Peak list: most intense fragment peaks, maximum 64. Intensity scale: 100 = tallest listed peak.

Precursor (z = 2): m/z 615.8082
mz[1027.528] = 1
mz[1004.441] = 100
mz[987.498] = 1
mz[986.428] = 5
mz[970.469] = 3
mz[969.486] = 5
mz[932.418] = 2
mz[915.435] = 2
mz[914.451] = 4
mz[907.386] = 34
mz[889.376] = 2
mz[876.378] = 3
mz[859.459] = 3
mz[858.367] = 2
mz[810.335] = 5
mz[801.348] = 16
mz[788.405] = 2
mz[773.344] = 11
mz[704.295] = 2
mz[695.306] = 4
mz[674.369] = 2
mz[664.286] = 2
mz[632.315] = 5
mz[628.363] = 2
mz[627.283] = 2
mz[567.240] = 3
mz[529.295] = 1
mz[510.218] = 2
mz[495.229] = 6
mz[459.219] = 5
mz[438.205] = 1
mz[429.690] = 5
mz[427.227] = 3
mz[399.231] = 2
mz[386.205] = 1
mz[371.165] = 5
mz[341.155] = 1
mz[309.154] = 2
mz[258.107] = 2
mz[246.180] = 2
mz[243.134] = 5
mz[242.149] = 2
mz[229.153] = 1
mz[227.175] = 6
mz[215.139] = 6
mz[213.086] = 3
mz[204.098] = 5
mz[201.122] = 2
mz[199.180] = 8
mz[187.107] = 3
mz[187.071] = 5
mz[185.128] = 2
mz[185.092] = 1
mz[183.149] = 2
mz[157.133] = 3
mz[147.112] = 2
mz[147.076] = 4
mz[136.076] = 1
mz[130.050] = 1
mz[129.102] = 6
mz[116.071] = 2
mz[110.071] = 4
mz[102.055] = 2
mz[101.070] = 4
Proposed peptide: LLPPDAEGPHGQ (99%)
PTMs: none | Elemental formula: C54H83N15O18 | Bonds covered: 9 of 11 | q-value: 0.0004 | Measured neutral mass: 1229.602 Da
Marked peaks:
y10 1004.441
y9 907.386
a2 199.180
y5 495.229
b2 227.175
y8 810.335
y10-H2O 986.428
y2 204.098
y2-NH3 187.071
imm. Q 101.070
y1 147.076
y7 695.306
imm. H 110.071
internal PPDAEG 567.240
internal PD 213.086
internal AEG 258.107
internal PPDAE 510.218
imm. E 102.055
y9-H2O 889.376
y4 438.205
y1-NH3 130.050
y3 341.155
b10 1027.528
internal PD-CO 185.092

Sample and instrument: Species sampled: Mus musculus. A protease was not used on the sample before the peptides were measured. Spectra were acquired on Q Exactive.